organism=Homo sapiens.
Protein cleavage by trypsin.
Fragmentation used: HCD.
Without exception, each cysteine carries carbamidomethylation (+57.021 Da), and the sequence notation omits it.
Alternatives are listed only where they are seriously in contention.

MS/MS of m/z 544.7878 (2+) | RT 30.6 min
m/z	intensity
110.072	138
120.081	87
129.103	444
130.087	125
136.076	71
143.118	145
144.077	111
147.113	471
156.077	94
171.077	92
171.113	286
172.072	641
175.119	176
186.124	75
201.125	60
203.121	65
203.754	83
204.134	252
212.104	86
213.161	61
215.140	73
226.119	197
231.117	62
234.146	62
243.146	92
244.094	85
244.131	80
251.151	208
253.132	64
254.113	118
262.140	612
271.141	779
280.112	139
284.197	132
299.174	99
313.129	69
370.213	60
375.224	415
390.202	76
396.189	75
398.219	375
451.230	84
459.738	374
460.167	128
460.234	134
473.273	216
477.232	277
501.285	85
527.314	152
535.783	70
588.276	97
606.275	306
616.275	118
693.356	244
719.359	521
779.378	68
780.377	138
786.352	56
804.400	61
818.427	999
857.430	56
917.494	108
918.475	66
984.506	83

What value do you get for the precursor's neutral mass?
1087.561 Da, i.e. (m/z − 1.00728) × 2.

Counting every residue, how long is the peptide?
Length: 10 residues.

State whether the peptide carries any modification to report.
Negative.

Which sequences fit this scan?
NGVVLESNEK (fairly high)

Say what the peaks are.
  129.103 y1-H2O
  130.087 y1-NH3
  144.077 a2
  147.113 y1
  172.072 b2
  213.161 int VL
  243.146 a3
  244.094 int NE
  253.132 b3-H2O
  254.113 b3-NH3
  271.141 b3
  370.213 b4
  390.202 y3
  460.167 int ESNE
  477.232 y4
  535.783 p-H2O²⁺
  606.275 y5
  719.359 y6
  818.427 y7
  917.494 y8

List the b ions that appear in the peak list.
b2, b3 and b4.

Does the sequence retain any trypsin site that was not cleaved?
Zero missed sites.